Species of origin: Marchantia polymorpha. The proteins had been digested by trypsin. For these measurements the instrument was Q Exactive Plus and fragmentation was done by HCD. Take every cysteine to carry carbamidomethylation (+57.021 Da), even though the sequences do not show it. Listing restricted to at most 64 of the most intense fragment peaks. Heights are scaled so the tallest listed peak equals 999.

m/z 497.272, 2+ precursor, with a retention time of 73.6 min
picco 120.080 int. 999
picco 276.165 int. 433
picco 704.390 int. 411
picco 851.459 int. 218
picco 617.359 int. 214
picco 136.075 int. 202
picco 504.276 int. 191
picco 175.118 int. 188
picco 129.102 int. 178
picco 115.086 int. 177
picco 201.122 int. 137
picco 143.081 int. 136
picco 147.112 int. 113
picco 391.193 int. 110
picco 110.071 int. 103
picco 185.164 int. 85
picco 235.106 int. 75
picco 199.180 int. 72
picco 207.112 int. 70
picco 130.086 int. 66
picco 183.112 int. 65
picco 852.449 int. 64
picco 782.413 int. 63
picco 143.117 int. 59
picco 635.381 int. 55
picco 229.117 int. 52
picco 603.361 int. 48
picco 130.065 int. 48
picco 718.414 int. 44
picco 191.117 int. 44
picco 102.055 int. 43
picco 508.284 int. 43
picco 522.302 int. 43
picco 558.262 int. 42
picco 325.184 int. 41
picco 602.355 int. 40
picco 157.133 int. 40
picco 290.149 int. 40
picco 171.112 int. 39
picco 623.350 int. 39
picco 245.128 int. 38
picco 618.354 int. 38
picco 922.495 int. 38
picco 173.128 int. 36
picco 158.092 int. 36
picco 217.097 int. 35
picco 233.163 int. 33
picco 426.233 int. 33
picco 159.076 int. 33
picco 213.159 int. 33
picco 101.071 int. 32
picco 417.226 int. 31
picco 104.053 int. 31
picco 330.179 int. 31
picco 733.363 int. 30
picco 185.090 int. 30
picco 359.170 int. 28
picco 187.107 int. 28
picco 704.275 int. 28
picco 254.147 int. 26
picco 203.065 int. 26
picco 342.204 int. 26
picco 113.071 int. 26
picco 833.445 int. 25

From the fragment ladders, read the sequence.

The neutral mass of the precursor (m/z 497.272, 2+) is 992.529 Da.

y series, C-terminal residue first, counted from water plus a proton (19.018):
y1 175.118: +156.100 = R
y2 276.165: +101.047 = T
y3 391.193: +115.028 = D
y4 504.276: +113.083 = L/I
y5 617.359: +113.083 = L/I
y6 704.390: +87.031 = S
y7 851.459: +147.069 = F
y8 922.495: +71.036 = A
Last y -> MH+ (whole peptide): 71.04 = A

Reading from the N-terminal end, the b series starts at a proton (1.007):
b2 143.081: +142.074 = a mass that would fit A + A
b3 290.149: +147.068 = F

The peptide matched here is AAFSLLDTR; its mass is calculated as 992.529 Da. The steps do not tell L from I, so the letters chosen there are not shown by the ladders.

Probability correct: 0.99
Fragment matches:
a2+ 115.086
immonium F 120.080
b2+ 143.081
y1-NH3+ 158.092
int SL-CO 173.128
y1+ 175.118
int SL-H2O 183.112
int SL 201.122
int FS-CO 207.112
int FS-H2O 217.097
int LD 229.117
int FS 235.106
y2+ 276.165
b3+ 290.149
b4-H2O+ 359.170
y3+ 391.193
y7-H2O++ 417.226
y7++ 426.233
y4+ 504.276
y5+ 617.359
y6+ 704.390
y7-H2O+ 833.445
y7+ 851.459
y8+ 922.495